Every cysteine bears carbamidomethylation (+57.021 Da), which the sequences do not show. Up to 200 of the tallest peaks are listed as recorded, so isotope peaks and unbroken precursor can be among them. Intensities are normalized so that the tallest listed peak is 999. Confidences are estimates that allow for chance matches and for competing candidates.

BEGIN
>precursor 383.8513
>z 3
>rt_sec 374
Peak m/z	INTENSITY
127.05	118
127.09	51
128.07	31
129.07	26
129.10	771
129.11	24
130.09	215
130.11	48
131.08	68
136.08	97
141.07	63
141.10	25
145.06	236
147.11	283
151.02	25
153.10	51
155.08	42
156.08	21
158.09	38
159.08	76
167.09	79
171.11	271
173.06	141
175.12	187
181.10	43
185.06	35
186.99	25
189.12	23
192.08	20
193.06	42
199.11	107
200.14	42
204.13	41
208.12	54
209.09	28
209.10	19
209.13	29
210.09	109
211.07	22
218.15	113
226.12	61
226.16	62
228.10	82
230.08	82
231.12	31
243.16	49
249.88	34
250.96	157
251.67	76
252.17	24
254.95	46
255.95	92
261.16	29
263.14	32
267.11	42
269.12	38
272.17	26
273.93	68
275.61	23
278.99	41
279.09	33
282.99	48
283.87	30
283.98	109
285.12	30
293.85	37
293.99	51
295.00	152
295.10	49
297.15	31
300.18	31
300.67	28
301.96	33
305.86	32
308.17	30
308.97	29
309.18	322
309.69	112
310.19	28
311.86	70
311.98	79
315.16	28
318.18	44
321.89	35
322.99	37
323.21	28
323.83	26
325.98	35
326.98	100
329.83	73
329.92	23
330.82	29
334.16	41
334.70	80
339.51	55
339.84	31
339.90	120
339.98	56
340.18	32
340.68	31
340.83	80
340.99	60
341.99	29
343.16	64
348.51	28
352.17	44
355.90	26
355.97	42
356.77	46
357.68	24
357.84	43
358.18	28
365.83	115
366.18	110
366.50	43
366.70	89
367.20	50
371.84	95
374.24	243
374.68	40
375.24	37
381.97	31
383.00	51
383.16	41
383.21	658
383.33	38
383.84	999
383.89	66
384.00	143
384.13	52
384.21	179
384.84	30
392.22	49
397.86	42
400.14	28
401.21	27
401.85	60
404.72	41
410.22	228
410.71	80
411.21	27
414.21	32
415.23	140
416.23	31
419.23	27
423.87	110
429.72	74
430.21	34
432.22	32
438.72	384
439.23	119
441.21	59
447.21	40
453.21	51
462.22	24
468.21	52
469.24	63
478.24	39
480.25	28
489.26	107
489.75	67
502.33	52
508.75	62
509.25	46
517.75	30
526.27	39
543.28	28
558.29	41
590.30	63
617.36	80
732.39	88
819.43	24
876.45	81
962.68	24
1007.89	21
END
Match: DGTGSDDKK(+27.99)AK [leaning, 80%]; alternatively DGTGSDDK(+27.99)KAK [doubtful, 5%]
Localization is not certain.
From protein: Microtubule-associated protein tau (MAPT, P10636)
Species: Homo sapiens
Observed mass: 1148.532 Da
Peaks accounted for, taking the likeliest candidate: y1-H2O (129.10), y1-NH3 (130.09), y1-H2O isotope (130.11), a2 (145.06), y1 (147.11), b2 (173.06), y2-H2O (200.14), y2 (218.15), y4-NH3²⁺ (243.16), y4²⁺ (251.67), y4²⁺ isotope (252.17), y5-H2O²⁺ (300.18), y5-NH3²⁺ (300.67), y5²⁺ (309.18), y5²⁺ isotope (309.69), y5²⁺ 2nd isotope (310.19), y6²⁺ (366.70), y6²⁺ isotope (367.20), y3 (374.24), y3 isotope (375.24), b5-H2O (400.14), y7-H2O²⁺ (401.21), y7²⁺ (410.22), y7²⁺ isotope (410.71), y8-H2O²⁺ (429.72), y8-NH3²⁺ (430.21), y8²⁺ (438.72), y8²⁺ isotope (439.23), y9-H2O²⁺ (480.25), y4 (502.33), y10-H2O²⁺ (508.75), y5 (617.36), y6 (732.39), y7 (819.43), y8 (876.45)

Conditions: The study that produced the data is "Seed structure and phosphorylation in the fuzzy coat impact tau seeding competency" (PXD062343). The sample was sourced from Homo sapiens. The study asks how tau filament core structure and phosphorylation of the disordered fuzzy coat affect tau seeding in primary neurons and mice. For the proteomics part, tau was phosphorylated in vitro with single kinases (CK1 delta, GSK3 beta, SAPK4) or a combination of all three. Excised gel bands were analysed by LC-MS/MS to map phosphorylation sites against untreated tau, with one run per treatment. Sample details: treatment: SAPK4 (MAPK13) kinase. Proteins were digested with trypsin. Acquisition: HCD on Orbitrap Exploris 480.